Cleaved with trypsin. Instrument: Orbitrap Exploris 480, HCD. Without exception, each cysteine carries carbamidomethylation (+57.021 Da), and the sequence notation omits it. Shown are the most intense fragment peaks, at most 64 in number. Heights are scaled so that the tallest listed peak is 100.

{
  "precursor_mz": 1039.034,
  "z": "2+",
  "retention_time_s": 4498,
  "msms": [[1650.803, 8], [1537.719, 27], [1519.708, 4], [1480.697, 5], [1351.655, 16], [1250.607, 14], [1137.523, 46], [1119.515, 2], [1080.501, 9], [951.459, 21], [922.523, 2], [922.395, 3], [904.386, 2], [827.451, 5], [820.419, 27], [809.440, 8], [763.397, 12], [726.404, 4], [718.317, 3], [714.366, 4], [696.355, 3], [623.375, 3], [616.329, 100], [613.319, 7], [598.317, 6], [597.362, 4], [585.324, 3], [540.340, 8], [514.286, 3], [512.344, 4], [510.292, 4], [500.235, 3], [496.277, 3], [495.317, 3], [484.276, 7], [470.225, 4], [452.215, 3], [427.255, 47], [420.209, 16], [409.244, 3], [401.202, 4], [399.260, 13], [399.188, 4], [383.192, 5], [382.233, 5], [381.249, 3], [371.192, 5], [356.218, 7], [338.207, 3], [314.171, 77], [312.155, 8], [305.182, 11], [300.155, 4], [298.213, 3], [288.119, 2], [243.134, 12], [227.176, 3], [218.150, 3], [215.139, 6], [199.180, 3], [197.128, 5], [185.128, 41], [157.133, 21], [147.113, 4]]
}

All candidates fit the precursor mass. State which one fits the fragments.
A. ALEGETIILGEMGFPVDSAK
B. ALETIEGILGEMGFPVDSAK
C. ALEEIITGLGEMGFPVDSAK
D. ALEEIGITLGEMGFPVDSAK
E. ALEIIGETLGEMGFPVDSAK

ALEIIGETLGEMGFPVDSAK, candidate E. Matched fragment ions of the b and y series: 17 for A, 15 for B, 14 for C, 17 for D and 22 for E.

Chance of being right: 0.99
Matched peaks:
147.113  y1
157.133  a2
185.128  b2
197.128  internal-PV
199.180  internal-II-CO
215.139  internal-TL
218.150  y2
227.176  internal-II
243.134  internal-LE
288.119  internal-GET
300.155  internal-IGE
305.182  y3
312.155  internal-PVD
314.171  b3
338.207  internal-LEI-H2O
356.218  internal-LEI
399.188  internal-PVDS
399.260  a4
401.202  internal-IGET
409.244  b4-H2O
420.209  y4
427.255  b4
470.225  internal-PVDSA
512.344  a5
540.340  b5
597.362  b6
598.317  y6-H2O
616.329  y6
726.404  b7
763.397  y7
809.440  b8-H2O
820.419  y8
827.451  b8
922.523  b9-H2O
951.459  y9
1080.501  y10
1119.515  y11-H2O
1137.523  y11
1250.607  y12
1351.655  y13
1480.697  y14
1519.708  y15-H2O
1537.719  y15
1650.803  y16